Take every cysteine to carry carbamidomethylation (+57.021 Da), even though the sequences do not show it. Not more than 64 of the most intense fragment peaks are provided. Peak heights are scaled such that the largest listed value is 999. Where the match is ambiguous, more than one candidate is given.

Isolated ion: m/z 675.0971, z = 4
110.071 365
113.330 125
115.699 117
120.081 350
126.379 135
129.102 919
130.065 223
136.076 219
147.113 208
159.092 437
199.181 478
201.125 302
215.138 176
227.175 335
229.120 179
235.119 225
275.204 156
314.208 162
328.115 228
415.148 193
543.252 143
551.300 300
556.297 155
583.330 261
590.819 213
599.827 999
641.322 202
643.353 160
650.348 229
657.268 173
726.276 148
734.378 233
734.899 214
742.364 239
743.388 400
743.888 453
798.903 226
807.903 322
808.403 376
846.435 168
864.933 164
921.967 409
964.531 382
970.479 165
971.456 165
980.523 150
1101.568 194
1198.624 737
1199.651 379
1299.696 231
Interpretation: LLSPDDTLDLEWTPHSEVSSSLKK (near certain)
PTMs: none
Calculated monoisotopic mass: 2696.3545 Da
Precursor mass error: +1.8 ppm
Explained intensity: 74%
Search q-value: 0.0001
Protein match: Tafazzin (TAZ1, Q06510)
Species: Saccharomyces cerevisiae
Measured neutral mass: 2696.359 Da
Order not shown by the fragments: P4-D6, S16-L22
Peaks accounted for: [(147.113, "y1"), (275.204, "y2"), (964.531, "y9"), (551.300, "y10^2"), (1198.624, "y11"), (599.827, "y11^2"), (1299.696, "y12"), (650.348, "y12^2"), (743.388, "y13^2"), (807.903, "y14^2"), (921.967, "y16^2"), (227.175, "b2"), (314.208, "b3"), (641.322, "b6"), (742.364, "b7"), (970.479, "b9"), (129.102, "y1-H2O"), (590.819, "y11-H2O^2"), (734.378, "y13-H2O^2"), (798.903, "y14-H2O^2"), (199.181, "a2"), (201.125, "int(LS)"), (215.138, "int(TL)"), (229.120, "int(LD)"), (235.119, "int(PH)"), (328.115, "int(PDD)"), (415.148, "int(SPDD)"), (110.071, "imm H"), (159.092, "imm W"), (743.888, "y13^2 iso1"), (808.403, "y14^2 iso1")]

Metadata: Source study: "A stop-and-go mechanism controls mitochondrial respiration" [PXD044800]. The sample is from Saccharomyces cerevisiae. The study asks how assembly of respiratory complex IV and ATP synthase (complex V) is coordinated in yeast mitochondria, identifying the protein Mra1 as a brake on complex IV assembly. Mitochondria from wild-type and knockout yeast were analysed by complexome profiling (blue-native gel slices) and by differential label-free proteomics of triplicate mitochondrial preparations. Sample conditions: material: mitochondria. Cleaved with trypsin. The mass spectrometer used for acquisition was Orbitrap Exploris 480.